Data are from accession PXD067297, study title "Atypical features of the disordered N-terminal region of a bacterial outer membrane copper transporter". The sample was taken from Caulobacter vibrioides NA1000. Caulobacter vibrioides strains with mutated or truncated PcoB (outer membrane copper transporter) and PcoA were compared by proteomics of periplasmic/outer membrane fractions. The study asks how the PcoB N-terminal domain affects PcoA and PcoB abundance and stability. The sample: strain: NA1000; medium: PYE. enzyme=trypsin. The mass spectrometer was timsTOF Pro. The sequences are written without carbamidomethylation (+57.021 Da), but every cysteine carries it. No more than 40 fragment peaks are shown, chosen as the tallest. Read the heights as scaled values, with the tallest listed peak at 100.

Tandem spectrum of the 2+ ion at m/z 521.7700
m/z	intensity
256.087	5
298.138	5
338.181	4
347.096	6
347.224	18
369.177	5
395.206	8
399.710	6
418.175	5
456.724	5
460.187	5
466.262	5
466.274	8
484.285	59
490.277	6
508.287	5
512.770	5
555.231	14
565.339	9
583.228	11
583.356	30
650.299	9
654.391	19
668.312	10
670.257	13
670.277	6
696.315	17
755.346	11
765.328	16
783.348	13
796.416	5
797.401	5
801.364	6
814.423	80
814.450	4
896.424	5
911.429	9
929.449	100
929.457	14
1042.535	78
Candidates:
1) IDCAVHSLK: high
Modifications: only the fixed ones | Chemical formula: C44H75N13O14S | Theoretical neutral mass: 1041.5277 Da | Explained intensity: 79% | Bonds covered: 8 of 8 | From protein: Porphobilinogen deaminase (hemC, B8GXG1) | Protein positions: 86-94 | Organism: Caulobacter vibrioides | Neutral mass: 1041.525 Da | Order not shown by the fragments: none
Fragment annotation: 338.181 -> internal HSL, 347.224 -> y3, 395.206 -> internal AVHS, 456.724 -> y8-NH3++, 460.187 -> b4, 466.274 -> y4-H2O, 484.285 -> y4, 512.770 -> precursor-H2O++, 565.339 -> y5-H2O, 583.356 -> y5, 654.391 -> y6, 696.315 -> b6, 755.346 -> a7, 765.328 -> b7-H2O, 783.348 -> b7, 796.416 -> y7-H2O, 797.401 -> y7-NH3, 814.423 -> y7, 896.424 -> b8, 911.429 -> y8-H2O, 929.449 -> y8, 1042.535 -> precursor